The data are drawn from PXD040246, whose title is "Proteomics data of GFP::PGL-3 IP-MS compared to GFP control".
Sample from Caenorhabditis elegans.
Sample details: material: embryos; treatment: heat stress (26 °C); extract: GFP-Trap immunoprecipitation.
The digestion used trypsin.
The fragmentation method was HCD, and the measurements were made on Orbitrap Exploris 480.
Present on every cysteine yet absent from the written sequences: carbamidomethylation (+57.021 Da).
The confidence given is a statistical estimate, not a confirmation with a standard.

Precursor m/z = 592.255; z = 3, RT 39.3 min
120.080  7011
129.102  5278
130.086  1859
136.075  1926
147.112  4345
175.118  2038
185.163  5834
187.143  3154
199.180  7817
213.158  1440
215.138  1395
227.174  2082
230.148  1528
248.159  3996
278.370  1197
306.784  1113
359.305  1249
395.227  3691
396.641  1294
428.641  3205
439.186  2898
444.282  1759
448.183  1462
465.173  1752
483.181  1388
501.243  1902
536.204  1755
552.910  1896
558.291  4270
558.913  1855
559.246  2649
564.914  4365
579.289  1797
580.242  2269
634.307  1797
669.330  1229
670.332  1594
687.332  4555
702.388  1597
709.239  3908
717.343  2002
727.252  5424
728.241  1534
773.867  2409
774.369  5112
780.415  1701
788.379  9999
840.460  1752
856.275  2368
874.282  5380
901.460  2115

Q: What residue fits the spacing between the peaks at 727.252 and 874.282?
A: With a residue mass of 147.035, methionine (M) with oxidation matches the gap of 147.030.

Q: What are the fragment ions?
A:
147.11 → y1 +K
248.16 → y2 +T
395.23 → y3 +F
558.29 → y4 +Y
687.33 → y5 +E
788.38 → y6 +T
901.46 → y7 +L
483.18 → b4
727.25 → b6 +ED
874.28 → b7 +M(+15.99)
129.10 → y1-H2O
130.09 → y1-NH3
230.15 → y2-H2O
465.17 → b4-H2O
709.24 → b6-H2O
856.28 → b7-H2O
428.64 → b7-H2O^2
187.14 → LT-CO internal
215.14 → LT internal
120.08 → imm. F
136.08 → imm. Y

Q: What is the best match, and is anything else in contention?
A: EDHTEDM(+15.99)LTEYFTK
Certainty: confident, 99%

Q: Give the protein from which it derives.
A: Heterogeneous nuclear ribonucleoprotein A1 (hrpa-1, Q22037), residues 123 to 136.

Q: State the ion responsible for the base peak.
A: Peak m/z 788.379 -> y6: the last 6 residues (TEYFTK), charge 1+.

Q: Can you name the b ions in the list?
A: b4, b6 and b7.